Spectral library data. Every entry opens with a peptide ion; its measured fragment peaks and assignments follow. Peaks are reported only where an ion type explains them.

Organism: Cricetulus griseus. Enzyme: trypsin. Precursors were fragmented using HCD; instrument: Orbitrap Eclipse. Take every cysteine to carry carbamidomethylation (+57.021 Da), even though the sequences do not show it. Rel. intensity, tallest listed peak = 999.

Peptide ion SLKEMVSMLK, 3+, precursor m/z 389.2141
<pre>
147.11 999 y1,
129.10 994 y1-H2O,
478.27 887 y4,
260.20 581 y2,
173.13 546 a2,
589.30 447 b5,
130.09 384 y1-NH3,
458.26 316 b4,
483.26 154 y8++,
577.34 152 y5,
391.24 142 y3,
201.12 133 b2,
242.19 116 y2-H2O
</pre>
Chance of being right: 99%